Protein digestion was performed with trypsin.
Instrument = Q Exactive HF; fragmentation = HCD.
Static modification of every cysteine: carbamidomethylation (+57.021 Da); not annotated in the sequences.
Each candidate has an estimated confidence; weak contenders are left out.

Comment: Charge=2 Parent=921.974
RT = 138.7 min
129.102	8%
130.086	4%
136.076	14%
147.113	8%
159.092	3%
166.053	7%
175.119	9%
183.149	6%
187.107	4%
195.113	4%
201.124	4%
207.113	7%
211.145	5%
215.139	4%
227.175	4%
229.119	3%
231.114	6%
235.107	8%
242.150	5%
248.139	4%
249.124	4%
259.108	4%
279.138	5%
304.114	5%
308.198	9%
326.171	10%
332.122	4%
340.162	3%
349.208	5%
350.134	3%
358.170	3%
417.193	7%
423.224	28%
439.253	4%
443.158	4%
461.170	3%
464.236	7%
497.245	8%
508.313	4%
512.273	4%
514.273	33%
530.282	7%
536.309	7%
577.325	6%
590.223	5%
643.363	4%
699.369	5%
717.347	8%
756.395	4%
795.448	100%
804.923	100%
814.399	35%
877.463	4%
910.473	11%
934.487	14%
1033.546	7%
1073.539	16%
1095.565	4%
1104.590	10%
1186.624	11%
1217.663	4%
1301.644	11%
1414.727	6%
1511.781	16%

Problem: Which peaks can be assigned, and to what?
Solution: imm Y at 136.076, y1 at 175.119, internal PL-CO at 183.149, internal PP at 195.113, internal LD-CO at 201.124, a2 at 207.113, internal PL at 211.145, internal LD at 229.119, b2 at 235.107, internal PPL at 308.198, internal PLD at 326.171, internal PQN at 340.162, internal PPLD at 423.224, internal PLDL at 439.253, y4-NH3 at 497.245, y4 at 514.273, internal PPLDL at 536.309, internal PPLDLY at 699.369, internal PLDLYD at 717.347, y13²⁺ at 756.395, y7 at 795.448, y14²⁺ at 804.923, y8 at 910.473, y9 at 1073.539, y10 at 1186.624, y11 at 1301.644, y12 at 1414.727, y13 at 1511.781

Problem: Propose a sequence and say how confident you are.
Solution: YAPPLDLYDPALPQNR
Probability correct: 99%
Lower-ranked matches: none found